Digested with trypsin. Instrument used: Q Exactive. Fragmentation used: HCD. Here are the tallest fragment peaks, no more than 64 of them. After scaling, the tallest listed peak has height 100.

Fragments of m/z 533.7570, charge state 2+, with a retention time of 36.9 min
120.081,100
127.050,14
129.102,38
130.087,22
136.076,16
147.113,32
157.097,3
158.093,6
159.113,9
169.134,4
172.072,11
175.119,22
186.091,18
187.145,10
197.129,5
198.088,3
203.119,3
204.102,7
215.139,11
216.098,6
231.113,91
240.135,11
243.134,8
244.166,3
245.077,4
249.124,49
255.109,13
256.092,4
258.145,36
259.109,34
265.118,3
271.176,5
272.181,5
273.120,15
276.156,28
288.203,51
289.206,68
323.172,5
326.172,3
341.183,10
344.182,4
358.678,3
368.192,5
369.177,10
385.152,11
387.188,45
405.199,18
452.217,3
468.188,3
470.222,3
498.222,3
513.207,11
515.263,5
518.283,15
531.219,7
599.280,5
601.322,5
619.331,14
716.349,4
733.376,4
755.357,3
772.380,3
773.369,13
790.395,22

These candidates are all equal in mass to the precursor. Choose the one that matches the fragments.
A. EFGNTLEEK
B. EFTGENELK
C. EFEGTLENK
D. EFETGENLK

Option A: EFGNTLEEK.

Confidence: very high
Assignments: 120.081: immonium F, 129.102: y_1-H2O+, 130.087: y_1-NH3+, 147.113: y_1+, 172.072: internal-GN, 187.145: internal-TL-CO, 197.129: internal-TL-H2O, 198.088: internal-NT-H2O, 215.139: internal-TL, 216.098: internal-NT, 243.134: internal-LE, 249.124: a_2+, 255.109: internal-GNT-H2O, 258.145: y_2-H2O+, 259.109: b_2-H2O+, 273.120: internal-GNT, 276.156: y_2+, 326.172: internal-TLE-H2O, 344.182: internal-TLE, 358.678: y_6-NH3++, 387.188: y_3-H2O+, 405.199: y_3+, 518.283: y_4+, 531.219: b_5-H2O+, 601.322: y_5-H2O+, 619.331: y_5+, 716.349: y_6-NH3+, 733.376: y_6+, 772.380: y_7-H2O+, 773.369: y_7-NH3+, 790.395: y_7+